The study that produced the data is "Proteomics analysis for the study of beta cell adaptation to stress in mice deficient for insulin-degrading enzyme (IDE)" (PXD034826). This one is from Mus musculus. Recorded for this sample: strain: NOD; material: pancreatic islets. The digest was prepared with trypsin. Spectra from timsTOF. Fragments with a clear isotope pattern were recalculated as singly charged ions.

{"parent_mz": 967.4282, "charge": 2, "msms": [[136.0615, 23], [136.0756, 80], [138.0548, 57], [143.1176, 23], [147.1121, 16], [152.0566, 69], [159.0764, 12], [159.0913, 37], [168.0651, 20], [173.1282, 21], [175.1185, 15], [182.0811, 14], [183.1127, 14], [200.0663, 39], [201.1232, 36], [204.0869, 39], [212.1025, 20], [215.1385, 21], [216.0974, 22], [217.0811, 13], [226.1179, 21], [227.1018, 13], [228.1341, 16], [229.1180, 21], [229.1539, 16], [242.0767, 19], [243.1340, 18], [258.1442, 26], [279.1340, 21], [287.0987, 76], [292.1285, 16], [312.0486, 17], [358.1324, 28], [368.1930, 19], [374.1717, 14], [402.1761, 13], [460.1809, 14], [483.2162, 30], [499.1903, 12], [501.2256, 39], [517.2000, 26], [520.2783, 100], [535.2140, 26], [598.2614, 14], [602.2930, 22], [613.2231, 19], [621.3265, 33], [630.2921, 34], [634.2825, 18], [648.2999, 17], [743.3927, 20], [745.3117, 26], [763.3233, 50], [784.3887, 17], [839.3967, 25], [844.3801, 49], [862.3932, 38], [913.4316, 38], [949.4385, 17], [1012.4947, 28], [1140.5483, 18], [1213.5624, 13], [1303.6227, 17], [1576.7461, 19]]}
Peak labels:
147.11 → y1
520.28 → y4
621.33 → y5
784.39 → y6
913.43 → y7
1012.49 → y8
1140.55 → y9
1303.62 → y10
287.10 → b2
358.13 → b3
258.14 → y2-H2O
613.22 → b6-H2O
374.17 → int(PFE)
136.08 → imm(Y)
Ranking:
1. (+57.02)-DNADGTYQVEYTPFEK [favoured]
Measured neutral mass: 1932.842 Da